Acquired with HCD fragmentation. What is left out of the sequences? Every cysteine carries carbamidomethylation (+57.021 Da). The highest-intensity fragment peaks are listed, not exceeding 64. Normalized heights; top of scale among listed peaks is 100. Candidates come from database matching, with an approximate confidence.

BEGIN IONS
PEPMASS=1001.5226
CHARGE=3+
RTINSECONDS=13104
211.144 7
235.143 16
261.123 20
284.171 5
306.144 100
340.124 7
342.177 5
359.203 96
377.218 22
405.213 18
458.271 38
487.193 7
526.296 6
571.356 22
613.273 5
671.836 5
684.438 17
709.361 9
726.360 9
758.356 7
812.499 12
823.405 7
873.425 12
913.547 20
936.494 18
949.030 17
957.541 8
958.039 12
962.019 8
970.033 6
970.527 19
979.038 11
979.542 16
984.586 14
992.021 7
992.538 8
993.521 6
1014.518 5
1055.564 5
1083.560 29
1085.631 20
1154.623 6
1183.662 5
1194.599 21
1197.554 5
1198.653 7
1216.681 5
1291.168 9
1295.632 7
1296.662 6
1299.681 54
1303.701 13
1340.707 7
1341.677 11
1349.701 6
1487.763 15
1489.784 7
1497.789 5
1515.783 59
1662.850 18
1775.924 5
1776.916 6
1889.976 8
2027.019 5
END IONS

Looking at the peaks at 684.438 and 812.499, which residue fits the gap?
Measured gap 128.061 versus residue mass 128.059: a match to glutamine (Q).

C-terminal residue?
It is arginine (R).

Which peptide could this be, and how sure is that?
AAYVPLPTYHNLFPDSMTATQLLVPSR
Conf.: almost certain
Competing matches: none

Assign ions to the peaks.
211.144 internal-PL
306.144 b3
342.177 y3-NH3
359.203 y3
377.218 a4
405.213 b4
458.271 y4
571.356 y5
613.273 internal-PTYHN
684.438 y6
709.361 internal-PLPTYH
726.360 internal-PTYHNL
812.499 y7
913.547 y8
936.494 y17-H2O^2+
984.586 y9
1085.631 y10
1194.599 y21^2+
1198.653 y11-H2O
1216.681 y11
1291.168 y23-NH3^2+
1299.681 y23^2+
1303.701 y12
1340.707 b12
1487.763 b13
1515.783 y14
1662.850 y15
1775.924 y16
1776.916 y16 isotope
1889.976 y17
2027.019 y18

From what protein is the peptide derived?
RNA-binding protein 39 (RBM39, Q14498), residues 503 to 529.

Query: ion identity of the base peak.
The peak at m/z 306.144 is b3: the first 3 residues (AAY), charge 1+.

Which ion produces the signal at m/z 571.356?
m/z 571.356 is y5: the last 5 residues (LVPSR), charge 1+.